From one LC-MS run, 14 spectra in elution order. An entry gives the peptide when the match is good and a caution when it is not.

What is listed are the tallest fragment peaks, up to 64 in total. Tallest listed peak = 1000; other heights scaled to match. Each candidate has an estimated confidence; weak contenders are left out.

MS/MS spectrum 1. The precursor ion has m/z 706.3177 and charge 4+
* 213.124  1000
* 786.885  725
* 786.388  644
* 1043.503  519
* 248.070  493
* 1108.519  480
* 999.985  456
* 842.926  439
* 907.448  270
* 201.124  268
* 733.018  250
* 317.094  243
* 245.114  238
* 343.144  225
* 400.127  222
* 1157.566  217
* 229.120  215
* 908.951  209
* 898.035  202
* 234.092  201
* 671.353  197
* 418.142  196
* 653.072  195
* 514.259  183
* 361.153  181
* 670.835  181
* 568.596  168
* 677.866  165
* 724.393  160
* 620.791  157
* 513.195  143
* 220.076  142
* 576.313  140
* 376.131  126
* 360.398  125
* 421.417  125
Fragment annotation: 671.35: y5; 514.26: y8^2+; 786.39: y13^2+; 842.93: y14^2+; 907.45: y15^2+; 999.99: y17^2+; 1043.50: y18^2+; 1157.57: y20^2+; 248.07: b2; 220.08: a2; 343.14: int(C[Carbamidomethyl]TV-18); 361.15: int(C[Carbamidomethyl]TV); 786.89: y13^2+ isotope
Best match: SC[Carbamidomethyl]C[Carbamidomethyl]TVESGQELC[Carbamidomethyl]AANKPVC[Carbamidomethyl]PNRER (0.90)
Calculated mass: 2821.2364 Da
Measured neutral mass: 2821.242 Da

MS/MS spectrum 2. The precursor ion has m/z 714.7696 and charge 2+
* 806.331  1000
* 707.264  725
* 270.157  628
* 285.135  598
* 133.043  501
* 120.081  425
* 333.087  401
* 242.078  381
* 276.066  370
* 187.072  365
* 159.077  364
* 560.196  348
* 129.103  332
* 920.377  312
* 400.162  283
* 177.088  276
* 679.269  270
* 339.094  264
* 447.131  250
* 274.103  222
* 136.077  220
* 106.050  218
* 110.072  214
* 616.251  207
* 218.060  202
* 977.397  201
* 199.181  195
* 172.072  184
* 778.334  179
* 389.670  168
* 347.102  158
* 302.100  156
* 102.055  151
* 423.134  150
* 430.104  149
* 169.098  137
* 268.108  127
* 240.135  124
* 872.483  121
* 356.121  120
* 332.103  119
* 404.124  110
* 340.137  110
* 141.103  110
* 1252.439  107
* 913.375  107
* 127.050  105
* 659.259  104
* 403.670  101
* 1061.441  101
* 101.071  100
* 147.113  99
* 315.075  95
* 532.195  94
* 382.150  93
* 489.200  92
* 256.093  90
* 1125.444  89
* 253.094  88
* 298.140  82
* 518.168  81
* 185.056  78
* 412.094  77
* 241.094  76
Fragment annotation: 147.11: y1; 218.06: b2; 333.09: b3; 129.10: y1-18; 920.38: y7-18; 977.40: y8-18; 489.20: y8-18^2+; 315.08: b3-18; 133.04: a1; 110.07: imm(H); 120.08: imm(F)
Best match: C[Carbamidomethyl]GDTGHDMFTC[Carbamidomethyl]K (0.90)
Calculated mass: 1427.5268 Da
Measured neutral mass: 1427.525 Da

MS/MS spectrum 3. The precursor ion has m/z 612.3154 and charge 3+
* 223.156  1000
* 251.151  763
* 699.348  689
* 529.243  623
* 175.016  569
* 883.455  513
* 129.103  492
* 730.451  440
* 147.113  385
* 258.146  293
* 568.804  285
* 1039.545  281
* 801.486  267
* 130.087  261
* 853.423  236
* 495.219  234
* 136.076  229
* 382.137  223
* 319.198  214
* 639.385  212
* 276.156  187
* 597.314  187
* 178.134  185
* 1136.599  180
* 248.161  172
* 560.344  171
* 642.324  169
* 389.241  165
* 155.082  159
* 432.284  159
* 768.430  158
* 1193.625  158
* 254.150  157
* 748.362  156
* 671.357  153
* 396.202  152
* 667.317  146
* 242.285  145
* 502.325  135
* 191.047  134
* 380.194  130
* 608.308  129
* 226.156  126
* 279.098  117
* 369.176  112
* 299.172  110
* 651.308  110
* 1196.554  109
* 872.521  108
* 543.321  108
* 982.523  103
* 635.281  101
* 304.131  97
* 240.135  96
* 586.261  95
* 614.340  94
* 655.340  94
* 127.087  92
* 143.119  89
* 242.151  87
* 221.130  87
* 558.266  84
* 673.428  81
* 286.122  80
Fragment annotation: 147.11: y1; 276.16: y2; 389.24: y3; 502.33: y4; 639.39: y5; 768.43: y6; 883.46: y7; 982.52: y8; 1039.55: y9; 1136.60: y10; 568.80: y10^2+; 1193.63: y11; 597.31: y11^2+; 251.15: b2; 529.24: b4; 642.32: b5; 699.35: b6; 853.42: b8; 1196.55: b11; 667.32: b12^2+; 129.10: y1-18; 130.09: y1-17; 258.15: y2-18; 396.20: b3-18; 223.16: a2; 671.36: a6; 127.09: int(GP-28); 155.08: int(GP); 254.15: int(PGV); 279.10: int(YD); 369.18: int(PGVD); 380.19: int(EHL); 382.14: int(DEH); 495.22: int(DEHL); 635.28: int(PGVDEH); 136.08: imm(Y)
Best match: HIYDLGPGVDEHLIEK (0.99)
Calculated mass: 1833.9261 Da
Measured neutral mass: 1833.924 Da

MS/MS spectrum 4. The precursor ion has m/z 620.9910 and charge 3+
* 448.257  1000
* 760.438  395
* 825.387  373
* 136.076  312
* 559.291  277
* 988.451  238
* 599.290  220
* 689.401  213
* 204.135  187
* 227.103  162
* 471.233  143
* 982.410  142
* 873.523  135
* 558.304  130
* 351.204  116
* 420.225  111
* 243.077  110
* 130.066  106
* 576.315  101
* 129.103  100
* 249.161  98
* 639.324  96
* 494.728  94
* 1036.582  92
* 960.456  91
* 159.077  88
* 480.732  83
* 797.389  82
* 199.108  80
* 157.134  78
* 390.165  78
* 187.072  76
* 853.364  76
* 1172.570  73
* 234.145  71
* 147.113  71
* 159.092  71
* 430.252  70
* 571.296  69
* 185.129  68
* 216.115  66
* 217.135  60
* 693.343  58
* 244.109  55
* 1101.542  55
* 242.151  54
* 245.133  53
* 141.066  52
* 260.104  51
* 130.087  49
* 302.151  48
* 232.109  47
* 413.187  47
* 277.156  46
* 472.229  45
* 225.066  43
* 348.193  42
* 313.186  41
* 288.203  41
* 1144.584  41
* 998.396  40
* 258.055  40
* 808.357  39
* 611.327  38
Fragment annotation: 147.11: y1; 204.14: y2; 351.20: y3; 448.26: y4; 576.32: y5; 689.40: y6; 760.44: y7; 873.52: y8; 1036.58: y9; 187.07: b2; 471.23: b4; 599.29: b5; 825.39: b7; 988.45: b8; 494.73: b8^2+; 1101.54: b9; 1172.57: b10; 129.10: y1-18; 130.09: y1-17; 559.29: y5-17; 808.36: b7-17; 159.08: a2; 571.30: a5; 797.39: a7; 960.46: a8; 1144.58: a10; 157.13: int(LA-28); 185.13: int(LA); 199.11: int(PE-28); 227.10: int(PE); 242.15: int(IQ); 249.16: int(YL-28); 277.16: int(YL); 302.15: int(PFG); 313.19: int(AIQ); 348.19: int(YLA); 390.17: int(PEY); 136.08: imm(Y)
Best match: GEQRQPEYLAIQPFGK (0.99)
Calculated mass: 1859.9530 Da
Measured neutral mass: 1859.951 Da

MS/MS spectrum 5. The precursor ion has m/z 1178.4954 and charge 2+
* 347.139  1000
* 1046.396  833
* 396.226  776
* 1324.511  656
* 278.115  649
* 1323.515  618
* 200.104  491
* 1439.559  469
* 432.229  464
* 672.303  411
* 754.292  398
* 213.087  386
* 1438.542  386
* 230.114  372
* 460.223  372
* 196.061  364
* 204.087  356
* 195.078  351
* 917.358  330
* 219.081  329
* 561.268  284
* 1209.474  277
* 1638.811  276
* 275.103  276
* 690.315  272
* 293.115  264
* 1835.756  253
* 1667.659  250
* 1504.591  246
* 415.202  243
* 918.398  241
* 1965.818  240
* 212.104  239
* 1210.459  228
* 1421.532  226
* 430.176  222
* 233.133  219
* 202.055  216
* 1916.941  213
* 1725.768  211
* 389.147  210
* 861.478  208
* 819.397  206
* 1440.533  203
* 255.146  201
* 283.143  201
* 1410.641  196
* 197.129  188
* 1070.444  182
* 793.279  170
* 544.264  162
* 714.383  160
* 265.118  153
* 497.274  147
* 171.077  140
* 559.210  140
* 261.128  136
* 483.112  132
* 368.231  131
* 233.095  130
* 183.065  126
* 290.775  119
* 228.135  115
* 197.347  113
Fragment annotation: 230.11: y2; 200.10: b3; 347.14: b4; 460.22: b5; 561.27: b6; 690.32: b7; 212.10: y2-18; 213.09: y2-17; 1323.52: y11-18; 1070.44: y18-17^2+; 283.14: b4-64; 396.23: b5-64; 497.27: b6-64; 672.30: b7-18; 432.23: a5; 1324.51: y11-18 isotope
Best match: GAAM[Oxidation]ITELDPSHGSC[Carbamidomethyl]QYEYNP (0.90)
Calculated mass: 2354.9784 Da
Measured neutral mass: 2354.976 Da

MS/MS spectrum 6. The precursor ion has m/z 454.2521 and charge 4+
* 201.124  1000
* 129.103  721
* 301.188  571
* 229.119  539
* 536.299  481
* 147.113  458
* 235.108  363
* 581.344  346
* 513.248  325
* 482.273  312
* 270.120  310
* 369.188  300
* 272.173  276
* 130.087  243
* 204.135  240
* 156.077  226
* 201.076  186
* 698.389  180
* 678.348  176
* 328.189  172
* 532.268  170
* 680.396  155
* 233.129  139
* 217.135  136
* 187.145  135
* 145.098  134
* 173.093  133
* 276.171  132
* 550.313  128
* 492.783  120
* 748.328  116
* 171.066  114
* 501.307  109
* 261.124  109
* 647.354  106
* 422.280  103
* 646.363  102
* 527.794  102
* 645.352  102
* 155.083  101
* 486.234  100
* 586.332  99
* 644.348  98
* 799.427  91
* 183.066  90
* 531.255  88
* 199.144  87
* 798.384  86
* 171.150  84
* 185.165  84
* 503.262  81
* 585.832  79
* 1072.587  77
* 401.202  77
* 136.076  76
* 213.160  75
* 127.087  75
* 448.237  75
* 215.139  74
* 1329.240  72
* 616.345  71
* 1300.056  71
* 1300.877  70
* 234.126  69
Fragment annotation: 147.11: y1; 422.28: y3; 698.39: y5; 492.78: y8^2+; 536.30: y9^2+; 585.83: y10^2+; 173.09: b2; 531.26: b6; 644.35: b7; 129.10: y1-18; 130.09: y1-17; 155.08: b2-18; 513.25: b6-18; 145.10: a2; 503.26: a6; 616.35: a7; 586.33: y10^2+ isotope
Best match: TAGPFGIVSGTKFEFKK (0.99)
Calculated mass: 1812.9774 Da
Measured neutral mass: 1812.979 Da

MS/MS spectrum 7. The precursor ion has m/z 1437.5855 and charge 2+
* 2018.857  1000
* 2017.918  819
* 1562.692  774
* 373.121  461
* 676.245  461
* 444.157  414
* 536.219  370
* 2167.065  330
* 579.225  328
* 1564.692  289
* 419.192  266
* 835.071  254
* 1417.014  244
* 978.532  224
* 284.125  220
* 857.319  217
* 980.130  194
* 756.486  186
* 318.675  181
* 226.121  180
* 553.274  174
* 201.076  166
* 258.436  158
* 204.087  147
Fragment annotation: 553.27: y4; 1562.69: y13; 373.12: b3; 444.16: b4; 857.32: b7; 676.25: b6-18; 284.13: int(PDA)
Best match: C[Carbamidomethyl]PDAYSYPQDDPTSTFTC[Carbamidomethyl]TNTNYR (0.60)
Measured neutral mass: 2873.156 Da

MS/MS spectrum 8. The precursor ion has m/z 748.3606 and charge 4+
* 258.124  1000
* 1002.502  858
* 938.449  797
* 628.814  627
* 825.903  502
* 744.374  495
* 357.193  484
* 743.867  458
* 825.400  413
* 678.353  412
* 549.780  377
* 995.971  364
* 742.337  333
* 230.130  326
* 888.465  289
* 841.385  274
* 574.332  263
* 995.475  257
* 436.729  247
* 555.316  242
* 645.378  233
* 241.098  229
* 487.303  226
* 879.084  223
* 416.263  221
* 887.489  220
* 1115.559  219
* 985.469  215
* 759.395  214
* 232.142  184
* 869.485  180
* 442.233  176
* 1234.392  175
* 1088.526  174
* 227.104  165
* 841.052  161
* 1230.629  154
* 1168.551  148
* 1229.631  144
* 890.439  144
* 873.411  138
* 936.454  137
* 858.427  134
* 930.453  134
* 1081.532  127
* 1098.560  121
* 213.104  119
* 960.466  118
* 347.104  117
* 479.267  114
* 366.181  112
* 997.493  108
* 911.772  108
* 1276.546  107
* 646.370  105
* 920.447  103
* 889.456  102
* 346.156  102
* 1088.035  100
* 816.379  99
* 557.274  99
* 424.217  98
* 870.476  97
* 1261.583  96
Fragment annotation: 436.73: y7^2+; 1098.56: y9; 549.78: y9^2+; 628.81: y11^2+; 678.35: y12^2+; 743.87: y13^2+; 825.40: y14^2+; 938.45: y16^2+; 1088.04: y19^2+; 841.05: y22^3+; 911.77: y24^3+; 258.12: b2; 357.19: b3; 816.38: b7; 995.48: b18^2+; 742.34: y6-17; 1081.53: y9-17; 230.13: a2; 227.10: int(PE); 346.16: int(C[Carbamidomethyl]GK); 347.10: int(GEC[Carbamidomethyl]); 744.37: y13^2+ isotope; 825.90: y14^2+ isotope; 841.39: y22^3+ isotope; 995.97: b18^2+ isotope
Best match: WAVLGEC[Carbamidomethyl]GKNPEYMVGTPEIPGNC[Carbamidomethyl]RR (0.90)
Calculated mass: 2989.3997 Da
Measured neutral mass: 2989.413 Da

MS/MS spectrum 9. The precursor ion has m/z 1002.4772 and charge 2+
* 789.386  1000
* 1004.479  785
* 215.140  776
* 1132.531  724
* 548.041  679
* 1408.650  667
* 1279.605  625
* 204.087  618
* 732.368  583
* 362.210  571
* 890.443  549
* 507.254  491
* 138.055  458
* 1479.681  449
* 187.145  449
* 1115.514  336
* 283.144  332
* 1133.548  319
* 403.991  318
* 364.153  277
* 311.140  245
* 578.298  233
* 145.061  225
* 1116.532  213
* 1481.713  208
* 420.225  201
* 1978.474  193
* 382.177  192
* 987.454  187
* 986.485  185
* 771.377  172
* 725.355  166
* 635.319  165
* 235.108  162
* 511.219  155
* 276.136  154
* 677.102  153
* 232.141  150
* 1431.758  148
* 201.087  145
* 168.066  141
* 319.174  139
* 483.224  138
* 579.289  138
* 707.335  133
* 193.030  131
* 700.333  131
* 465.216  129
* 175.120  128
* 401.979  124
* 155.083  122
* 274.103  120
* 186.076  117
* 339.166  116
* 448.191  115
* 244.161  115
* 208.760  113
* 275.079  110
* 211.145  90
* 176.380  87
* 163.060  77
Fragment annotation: 175.12: y1; 232.14: y2; 319.17: y3; 420.23: y4; 507.25: y5; 578.30: y6; 635.32: y7; 732.37: y8; 789.39: y9; 890.44: y10; 1004.48: y11; 1132.53: y12; 1279.61: y13; 1408.65: y14; 1479.68: y15; 215.14: b2; 362.21: b3; 725.36: b6; 771.38: y9-18; 987.45: y11-17; 1115.51: y12-17; 707.34: b6-18; 187.15: a2; 145.06: int(SG); 155.08: int(GP); 201.09: int(AE); 235.11: int(YA); 276.14: int(FQ); 283.14: int(FY-28); 311.14: int(FY); 364.15: int(YAE); 382.18: int(FYA); 511.22: int(FYAE)
Best match: TLFYAEFQNTGPGASTSGR (0.99)
Calculated mass: 2002.9385 Da
Measured neutral mass: 2002.940 Da

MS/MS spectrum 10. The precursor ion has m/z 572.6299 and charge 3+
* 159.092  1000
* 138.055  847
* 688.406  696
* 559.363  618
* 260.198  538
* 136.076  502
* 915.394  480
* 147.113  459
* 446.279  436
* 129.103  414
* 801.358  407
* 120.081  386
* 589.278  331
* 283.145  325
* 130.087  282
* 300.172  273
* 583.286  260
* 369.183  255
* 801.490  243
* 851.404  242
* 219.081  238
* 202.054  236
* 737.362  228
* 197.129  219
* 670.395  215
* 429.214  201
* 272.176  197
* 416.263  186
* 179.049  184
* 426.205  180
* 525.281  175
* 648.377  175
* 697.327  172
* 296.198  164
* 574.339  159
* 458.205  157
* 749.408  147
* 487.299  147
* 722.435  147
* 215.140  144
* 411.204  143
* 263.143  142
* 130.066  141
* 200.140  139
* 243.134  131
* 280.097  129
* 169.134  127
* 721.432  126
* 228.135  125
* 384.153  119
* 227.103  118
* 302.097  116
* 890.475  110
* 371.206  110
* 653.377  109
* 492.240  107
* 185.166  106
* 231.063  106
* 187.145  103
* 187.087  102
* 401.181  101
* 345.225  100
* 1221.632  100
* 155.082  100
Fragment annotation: 147.11: y1; 260.20: y2; 446.28: y3; 559.36: y4; 688.41: y5; 801.49: y6; 749.41: y12^2+; 219.08: b2; 589.28: b5; 801.36: b7; 401.18: b7^2+; 915.39: b8; 458.21: b8^2+; 129.10: y1-18; 130.09: y1-17; 670.40: y5-18; 155.08: b2-64; 525.28: b5-64; 737.36: b7-64; 851.40: b8-64; 200.14: int(NL-28); 215.14: int(LE-28); 228.14: int(NL); 243.13: int(LE); 272.18: int(LW-28); 300.17: int(LW); 371.21: int(VRD); 411.20: int(ELW-18); 429.21: int(ELW); 159.09: imm(W)
Best match: AM[Oxidation]VRDPDNLELWLK (0.99)
Calculated mass: 1714.8712 Da
Measured neutral mass: 1714.868 Da

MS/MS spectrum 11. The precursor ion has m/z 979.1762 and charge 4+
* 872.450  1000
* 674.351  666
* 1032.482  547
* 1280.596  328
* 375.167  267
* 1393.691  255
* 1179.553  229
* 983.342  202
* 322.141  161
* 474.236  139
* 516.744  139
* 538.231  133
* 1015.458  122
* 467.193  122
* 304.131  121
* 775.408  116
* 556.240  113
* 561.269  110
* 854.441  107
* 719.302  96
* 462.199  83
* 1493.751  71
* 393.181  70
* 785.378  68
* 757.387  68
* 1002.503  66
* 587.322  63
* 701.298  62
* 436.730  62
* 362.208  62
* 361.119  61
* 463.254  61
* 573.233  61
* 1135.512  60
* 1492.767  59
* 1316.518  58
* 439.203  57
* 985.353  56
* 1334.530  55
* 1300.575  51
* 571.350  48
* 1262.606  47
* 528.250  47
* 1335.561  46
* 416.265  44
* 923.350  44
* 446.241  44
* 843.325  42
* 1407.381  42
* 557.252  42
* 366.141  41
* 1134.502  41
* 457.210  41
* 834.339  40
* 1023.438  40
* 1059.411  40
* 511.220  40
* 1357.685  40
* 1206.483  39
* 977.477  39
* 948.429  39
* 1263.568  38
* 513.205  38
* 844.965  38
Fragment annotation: 362.21: y3; 463.25: y4; 674.35: y6; 775.41: y7; 872.45: y8; 436.73: y8^2+; 1032.48: y9; 516.74: y9^2+; 1179.55: y10; 1280.60: y11; 1393.69: y12; 1492.77: y13; 977.48: y17^2+; 322.14: b3; 556.24: b5; 719.30: b6; 834.34: b7; 757.39: y7-18; 854.44: y8-18; 1015.46: y9-17; 1262.61: y11-18; 1263.57: y11-17; 304.13: b3-18; 467.19: b4-18; 538.23: b5-18; 701.30: b6-18; 1059.41: b9-18; 1334.53: b12-18; 528.25: a5; 361.12: int(C[Carbamidomethyl]AE); 375.17: int(PNY); 462.20: int(SPNY); 474.24: int(PNYV); 587.32: int(PNYVI)
Best match: AYSYAYDDQSSTFTC[Carbamidomethyl]AESPNYVITFC[Carbamidomethyl]PTPNTSQK (0.90)
Calculated mass: 3912.6771 Da
Measured neutral mass: 3912.676 Da

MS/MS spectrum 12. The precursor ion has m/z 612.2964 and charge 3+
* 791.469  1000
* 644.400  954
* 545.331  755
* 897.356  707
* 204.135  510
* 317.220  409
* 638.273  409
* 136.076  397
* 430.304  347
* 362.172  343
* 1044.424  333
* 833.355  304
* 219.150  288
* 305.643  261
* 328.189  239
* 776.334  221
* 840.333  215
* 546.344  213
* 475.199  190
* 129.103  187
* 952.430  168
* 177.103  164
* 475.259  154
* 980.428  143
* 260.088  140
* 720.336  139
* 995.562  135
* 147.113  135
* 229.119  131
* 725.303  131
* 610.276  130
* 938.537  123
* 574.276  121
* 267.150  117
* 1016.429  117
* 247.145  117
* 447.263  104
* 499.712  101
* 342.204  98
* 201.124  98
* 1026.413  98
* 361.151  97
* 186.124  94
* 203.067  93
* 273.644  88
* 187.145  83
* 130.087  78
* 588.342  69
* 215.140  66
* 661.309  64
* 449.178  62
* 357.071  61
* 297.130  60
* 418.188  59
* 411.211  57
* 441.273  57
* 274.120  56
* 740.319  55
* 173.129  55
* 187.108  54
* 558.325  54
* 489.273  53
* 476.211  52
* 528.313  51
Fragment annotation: 147.11: y1; 204.14: y2; 317.22: y3; 430.30: y4; 545.33: y5; 644.40: y6; 791.47: y7; 938.54: y8; 995.56: y9; 418.19: b3; 638.27: b5; 725.30: b6; 840.33: b7; 897.36: b8; 449.18: b8^2+; 1044.42: b9; 129.10: y1-18; 130.09: y1-17; 186.12: y2-18; 187.11: y2-17; 489.27: y9-18^2+; 411.21: b4-64; 574.28: b5-64; 661.31: b6-64; 776.33: b7-64; 833.36: b8-64; 980.43: b9-64; 1026.41: b9-18; 610.28: a5; 1016.43: a9; 201.12: int(DL-28); 203.07: int(SD); 219.15: int(FV-28); 229.12: int(DL); 247.15: int(FV); 260.09: int(SDG); 328.19: int(VDL); 342.20: int(DLL); 362.17: int(FVD); 441.27: int(VDLL); 475.26: int(FVDL); 136.08: imm(Y)
Best match: M[Oxidation]RNGYSDGFFVDLLGK (0.99)
Calculated mass: 1833.8720 Da
Measured neutral mass: 1833.867 Da

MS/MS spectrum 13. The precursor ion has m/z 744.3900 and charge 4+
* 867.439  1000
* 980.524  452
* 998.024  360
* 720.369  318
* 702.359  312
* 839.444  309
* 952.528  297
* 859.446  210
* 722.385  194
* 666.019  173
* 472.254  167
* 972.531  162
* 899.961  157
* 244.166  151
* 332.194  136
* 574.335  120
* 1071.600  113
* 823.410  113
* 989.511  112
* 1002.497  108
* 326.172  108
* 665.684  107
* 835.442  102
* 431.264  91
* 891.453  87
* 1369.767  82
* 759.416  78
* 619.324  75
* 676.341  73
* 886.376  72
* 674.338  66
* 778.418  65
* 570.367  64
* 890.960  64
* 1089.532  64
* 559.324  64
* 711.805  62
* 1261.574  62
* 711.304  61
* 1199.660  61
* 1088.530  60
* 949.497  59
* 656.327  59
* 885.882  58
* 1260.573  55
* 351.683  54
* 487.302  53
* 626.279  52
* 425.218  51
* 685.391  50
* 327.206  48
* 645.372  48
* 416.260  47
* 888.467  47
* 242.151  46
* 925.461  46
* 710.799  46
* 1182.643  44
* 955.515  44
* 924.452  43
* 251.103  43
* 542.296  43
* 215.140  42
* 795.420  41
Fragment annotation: 332.19: y3; 431.26: y4; 559.32: y5; 722.39: y6; 859.45: y7; 972.53: y8; 1071.60: y9; 1199.66: y10; 1369.77: y12; 685.39: y12^2+; 778.42: y14^2+; 835.44: y15^2+; 899.96: y16^2+; 949.50: y17^2+; 998.02: y18^2+; 665.68: y18^3+; 472.25: b4; 619.32: b5; 720.37: b6; 867.44: b7; 980.52: b8; 542.30: y5-17; 1182.64: y10-17; 890.96: y16-18^2+; 891.45: y16-17^2+; 989.51: y18-17^2+; 702.36: b6-18; 351.68: b6-18^2+; 425.22: b7-18^2+; 839.44: a7; 952.53: a8; 242.15: int(LQ); 326.17: int(PVE); 626.28: int(PVENGE); 666.02: y18^3+ isotope
Best match: RISDFTFIPVENGEGLQVLHYQVGQK (0.99)
Calculated mass: 2973.5349 Da
Measured neutral mass: 2973.531 Da

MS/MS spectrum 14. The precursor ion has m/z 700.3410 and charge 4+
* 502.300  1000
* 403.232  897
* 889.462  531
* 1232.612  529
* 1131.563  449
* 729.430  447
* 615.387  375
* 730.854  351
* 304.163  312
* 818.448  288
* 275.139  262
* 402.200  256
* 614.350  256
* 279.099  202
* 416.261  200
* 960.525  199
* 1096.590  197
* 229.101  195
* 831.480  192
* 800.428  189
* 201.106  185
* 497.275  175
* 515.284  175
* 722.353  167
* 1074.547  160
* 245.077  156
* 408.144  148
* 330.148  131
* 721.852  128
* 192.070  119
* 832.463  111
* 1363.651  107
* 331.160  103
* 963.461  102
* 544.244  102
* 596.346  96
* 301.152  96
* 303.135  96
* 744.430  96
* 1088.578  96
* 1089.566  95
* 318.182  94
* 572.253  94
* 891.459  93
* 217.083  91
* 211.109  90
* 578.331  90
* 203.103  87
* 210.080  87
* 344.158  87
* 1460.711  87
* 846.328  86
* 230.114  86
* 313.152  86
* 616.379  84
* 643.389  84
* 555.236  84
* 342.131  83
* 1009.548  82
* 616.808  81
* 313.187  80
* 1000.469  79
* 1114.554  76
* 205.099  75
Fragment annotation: 304.16: y2; 403.23: y3; 502.30: y4; 615.39: y5; 729.43: y6; 889.46: y7; 1074.55: y9; 1131.56: y10; 1232.61: y11; 616.81: y11^2+; 1363.65: y12; 1460.71: y13; 730.85: y13^2+; 203.10: b2; 331.16: b3; 402.20: b4; 515.28: b5; 614.35: b6; 818.45: b8; 721.85: y13-18^2+; 722.35: y13-17^2+; 313.15: b3-18; 497.28: b5-18; 596.35: b6-18; 800.43: b8-18; 201.11: int(PM-28); 205.10: int(FG); 217.08: int(DE-28); 229.10: int(PM); 230.11: int(TQ); 245.08: int(DE); 279.10: int(YD); 301.15: int(TQA); 313.19: int(QAL); 318.18: int(FGI); 330.15: int(PMT); 342.13: int(DEP); 344.16: int(TGGQ); 408.14: int(YDE); 572.25: int(PMTGGQ)
Best match: TTQALVFGIYDEPMTGGQC[Carbamidomethyl]NLVVER (0.99)
Calculated mass: 2797.3415 Da
Measured neutral mass: 2797.335 Da

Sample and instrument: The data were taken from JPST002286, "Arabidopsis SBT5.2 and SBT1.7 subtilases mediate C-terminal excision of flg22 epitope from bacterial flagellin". Experimental condition: organism: Arabidopsis thaliana; strain: Columbia; material: submerged culture medium; genotype: wild type; medium: B5 liquid medium with 1% sucrose; extract: Lys-C/trypsin digest. The digestion used trypsin. The instrument in this experiment was Q Exactive; ions were fragmented by HCD.